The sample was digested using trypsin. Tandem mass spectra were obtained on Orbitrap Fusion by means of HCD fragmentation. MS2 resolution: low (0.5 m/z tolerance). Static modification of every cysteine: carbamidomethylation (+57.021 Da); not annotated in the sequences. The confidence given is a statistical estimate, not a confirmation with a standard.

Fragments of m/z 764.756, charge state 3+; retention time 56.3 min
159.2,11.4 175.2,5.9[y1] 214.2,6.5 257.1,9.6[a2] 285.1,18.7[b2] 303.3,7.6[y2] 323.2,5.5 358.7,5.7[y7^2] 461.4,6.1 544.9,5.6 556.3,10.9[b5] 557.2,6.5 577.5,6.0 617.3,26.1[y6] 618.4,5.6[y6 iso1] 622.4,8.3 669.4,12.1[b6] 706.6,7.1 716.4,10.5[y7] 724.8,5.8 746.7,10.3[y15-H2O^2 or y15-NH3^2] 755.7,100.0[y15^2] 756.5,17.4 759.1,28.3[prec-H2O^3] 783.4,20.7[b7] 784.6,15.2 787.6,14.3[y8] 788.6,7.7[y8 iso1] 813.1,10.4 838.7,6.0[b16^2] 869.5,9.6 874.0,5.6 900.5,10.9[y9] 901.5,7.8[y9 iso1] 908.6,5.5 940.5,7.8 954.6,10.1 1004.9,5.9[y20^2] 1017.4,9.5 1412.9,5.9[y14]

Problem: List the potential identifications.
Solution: HFTAVINPPQSSILAVGAGEKR - 99%

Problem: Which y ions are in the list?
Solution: y1, y2, y6, y7, y8, y9, y14, y15 and y20.